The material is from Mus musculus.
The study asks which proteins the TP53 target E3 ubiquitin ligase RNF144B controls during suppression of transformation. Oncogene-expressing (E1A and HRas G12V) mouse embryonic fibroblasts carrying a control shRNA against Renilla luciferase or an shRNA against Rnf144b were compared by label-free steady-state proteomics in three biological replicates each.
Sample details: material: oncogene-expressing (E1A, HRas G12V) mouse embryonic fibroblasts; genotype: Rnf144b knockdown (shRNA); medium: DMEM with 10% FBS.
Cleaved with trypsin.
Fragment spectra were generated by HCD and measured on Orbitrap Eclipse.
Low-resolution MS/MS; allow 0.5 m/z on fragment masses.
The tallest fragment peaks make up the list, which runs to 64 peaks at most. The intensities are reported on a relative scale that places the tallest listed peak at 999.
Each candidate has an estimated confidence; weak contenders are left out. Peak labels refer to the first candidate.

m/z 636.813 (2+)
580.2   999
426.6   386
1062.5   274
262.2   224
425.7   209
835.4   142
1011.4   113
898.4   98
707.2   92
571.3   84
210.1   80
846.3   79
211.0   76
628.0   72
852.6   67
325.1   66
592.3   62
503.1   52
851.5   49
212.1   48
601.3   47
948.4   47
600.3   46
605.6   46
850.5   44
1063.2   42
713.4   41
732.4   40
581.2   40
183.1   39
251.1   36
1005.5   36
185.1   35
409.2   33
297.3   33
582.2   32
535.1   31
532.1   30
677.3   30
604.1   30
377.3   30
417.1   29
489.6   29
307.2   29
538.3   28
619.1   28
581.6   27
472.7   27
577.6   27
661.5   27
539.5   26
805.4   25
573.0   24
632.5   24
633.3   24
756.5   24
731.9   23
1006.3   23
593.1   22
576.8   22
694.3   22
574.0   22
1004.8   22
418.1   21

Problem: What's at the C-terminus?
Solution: Residue: arginine (R).

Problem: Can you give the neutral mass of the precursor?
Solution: 1271.611 Da, the result of (m/z minus 1.00728) times 2.

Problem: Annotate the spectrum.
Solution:
mz,ion
262.2,y2
377.3,y3
592.3,y5
707.2,y6
835.4,y7
948.4,y8
1005.5,y9
1062.5,y10
580.2,y11(2+)
325.1,b4
1011.4,b10
571.3,y11-H2O(2+)
307.2,b4-H2O
183.1,a2
538.3,a6
593.1,y5 M+1
1006.3,y9 M+1

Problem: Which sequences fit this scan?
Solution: IPGGLQDSQDSR
Conf.: 99%